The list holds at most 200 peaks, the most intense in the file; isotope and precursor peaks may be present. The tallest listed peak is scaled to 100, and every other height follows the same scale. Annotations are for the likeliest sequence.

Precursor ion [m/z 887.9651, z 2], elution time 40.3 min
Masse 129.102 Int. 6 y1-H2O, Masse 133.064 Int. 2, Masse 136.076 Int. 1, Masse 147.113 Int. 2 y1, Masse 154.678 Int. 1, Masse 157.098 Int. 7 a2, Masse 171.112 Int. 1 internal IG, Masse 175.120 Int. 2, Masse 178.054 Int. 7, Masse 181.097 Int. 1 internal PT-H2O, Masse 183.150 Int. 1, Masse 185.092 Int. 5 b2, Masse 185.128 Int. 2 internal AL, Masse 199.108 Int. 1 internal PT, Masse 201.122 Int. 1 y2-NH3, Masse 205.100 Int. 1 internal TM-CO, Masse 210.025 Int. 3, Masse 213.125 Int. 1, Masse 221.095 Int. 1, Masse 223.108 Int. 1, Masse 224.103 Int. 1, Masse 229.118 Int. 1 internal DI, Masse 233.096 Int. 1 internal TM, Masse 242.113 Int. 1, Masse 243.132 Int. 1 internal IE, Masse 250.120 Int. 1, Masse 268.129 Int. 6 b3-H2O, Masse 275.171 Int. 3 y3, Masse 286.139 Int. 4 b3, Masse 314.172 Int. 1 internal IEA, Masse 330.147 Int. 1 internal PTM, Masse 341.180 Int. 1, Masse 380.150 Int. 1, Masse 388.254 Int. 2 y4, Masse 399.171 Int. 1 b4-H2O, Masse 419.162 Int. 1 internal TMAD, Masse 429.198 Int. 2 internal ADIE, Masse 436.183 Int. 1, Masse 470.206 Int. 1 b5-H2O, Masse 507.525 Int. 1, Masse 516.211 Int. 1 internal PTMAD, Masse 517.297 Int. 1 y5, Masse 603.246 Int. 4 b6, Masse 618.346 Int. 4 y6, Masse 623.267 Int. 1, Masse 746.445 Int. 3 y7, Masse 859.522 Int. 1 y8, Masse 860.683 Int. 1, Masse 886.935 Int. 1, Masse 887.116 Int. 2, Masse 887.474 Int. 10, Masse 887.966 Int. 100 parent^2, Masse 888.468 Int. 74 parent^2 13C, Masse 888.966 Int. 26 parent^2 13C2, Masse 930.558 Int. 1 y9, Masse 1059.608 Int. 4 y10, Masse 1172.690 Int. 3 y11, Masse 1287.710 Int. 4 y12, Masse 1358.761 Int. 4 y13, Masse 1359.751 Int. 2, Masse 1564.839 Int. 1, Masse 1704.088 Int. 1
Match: SPTMADIEALKTEIGAK
Confidence in the match: almost certain
Monoisotopic mass: 1773.9183 Da | Precursor mass error: -1.5 ppm | Matched intensity: 86% | Bonds covered: 14 of 16 | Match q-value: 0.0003 | Protein: Myosin, essential light chain (mlcE, P09402) | Residues: 38-54 | Order not shown by the fragments: S1-P2, G15-A16

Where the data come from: Source organism: Dictyostelium discoideum. Sample conditions: strain: AX3; genotype: wild type; treatment: immunoprecipitation with anti-O-Ser-fucose antibody; extract: anti-FOS immunoprecipitate. For digestion, trypsin was used. Spectra were recorded on Q Exactive Plus using HCD fragmentation.